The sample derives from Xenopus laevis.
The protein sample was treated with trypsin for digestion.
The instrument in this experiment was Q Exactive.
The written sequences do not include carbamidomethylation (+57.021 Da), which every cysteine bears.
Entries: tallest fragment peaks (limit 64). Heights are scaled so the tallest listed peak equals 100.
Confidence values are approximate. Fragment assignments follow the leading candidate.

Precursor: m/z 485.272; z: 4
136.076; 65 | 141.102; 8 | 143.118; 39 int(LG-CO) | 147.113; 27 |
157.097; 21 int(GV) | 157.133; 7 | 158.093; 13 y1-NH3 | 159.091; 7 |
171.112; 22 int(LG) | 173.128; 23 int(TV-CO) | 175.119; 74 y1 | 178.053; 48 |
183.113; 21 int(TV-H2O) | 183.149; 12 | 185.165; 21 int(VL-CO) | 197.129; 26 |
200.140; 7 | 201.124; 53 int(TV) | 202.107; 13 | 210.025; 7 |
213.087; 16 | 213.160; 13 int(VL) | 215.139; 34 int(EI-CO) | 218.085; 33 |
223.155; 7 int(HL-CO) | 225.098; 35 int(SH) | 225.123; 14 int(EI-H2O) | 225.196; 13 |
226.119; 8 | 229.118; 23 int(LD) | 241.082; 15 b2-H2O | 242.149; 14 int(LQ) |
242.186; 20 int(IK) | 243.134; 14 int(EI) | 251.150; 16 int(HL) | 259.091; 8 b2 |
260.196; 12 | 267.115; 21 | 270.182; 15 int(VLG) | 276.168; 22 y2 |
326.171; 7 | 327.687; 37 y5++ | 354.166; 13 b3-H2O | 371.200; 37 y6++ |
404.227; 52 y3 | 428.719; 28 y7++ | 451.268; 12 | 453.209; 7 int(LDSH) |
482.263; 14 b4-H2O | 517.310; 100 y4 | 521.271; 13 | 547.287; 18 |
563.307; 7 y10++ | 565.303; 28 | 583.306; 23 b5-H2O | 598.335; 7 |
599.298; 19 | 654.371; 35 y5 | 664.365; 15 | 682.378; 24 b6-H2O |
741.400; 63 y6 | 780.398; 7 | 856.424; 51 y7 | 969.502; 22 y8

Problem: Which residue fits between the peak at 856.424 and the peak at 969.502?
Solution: The residue matching the gap of 113.078 is leucine or isoleucine (L/I), residue mass 113.084.

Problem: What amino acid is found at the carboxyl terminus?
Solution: Arginine [R].

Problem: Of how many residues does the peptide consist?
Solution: The peptide has 17 residues.

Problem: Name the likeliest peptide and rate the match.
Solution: EEIKTVLGVLDSHLQTR (99%)

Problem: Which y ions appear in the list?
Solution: y1, y2, y3, y4, y5, y6, y7, y8 and y10.

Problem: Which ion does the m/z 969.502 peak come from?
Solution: The ion y8 accounts for m/z 969.502: the last 8 residues (LDSHLQTR), charge 1+.